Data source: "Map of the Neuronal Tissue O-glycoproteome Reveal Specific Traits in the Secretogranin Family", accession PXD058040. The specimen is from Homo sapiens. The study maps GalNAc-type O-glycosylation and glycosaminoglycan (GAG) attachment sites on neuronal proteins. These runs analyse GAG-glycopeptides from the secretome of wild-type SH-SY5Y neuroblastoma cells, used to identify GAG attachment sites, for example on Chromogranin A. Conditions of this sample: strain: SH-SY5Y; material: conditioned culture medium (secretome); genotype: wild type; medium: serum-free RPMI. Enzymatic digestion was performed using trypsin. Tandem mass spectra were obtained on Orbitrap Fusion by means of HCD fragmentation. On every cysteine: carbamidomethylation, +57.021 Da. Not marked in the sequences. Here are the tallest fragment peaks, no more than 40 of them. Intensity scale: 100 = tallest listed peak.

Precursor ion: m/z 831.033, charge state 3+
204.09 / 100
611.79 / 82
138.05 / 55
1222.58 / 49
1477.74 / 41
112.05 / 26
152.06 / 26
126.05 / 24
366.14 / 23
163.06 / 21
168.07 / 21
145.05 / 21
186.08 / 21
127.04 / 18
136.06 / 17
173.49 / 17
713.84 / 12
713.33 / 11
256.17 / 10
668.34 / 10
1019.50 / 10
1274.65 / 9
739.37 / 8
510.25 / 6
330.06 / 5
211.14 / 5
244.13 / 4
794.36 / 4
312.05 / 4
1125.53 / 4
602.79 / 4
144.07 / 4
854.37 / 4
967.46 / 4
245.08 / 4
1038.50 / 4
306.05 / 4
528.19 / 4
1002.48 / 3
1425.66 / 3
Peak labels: none made
Assignment: unidentified
Neutral mass: 2490.077 Da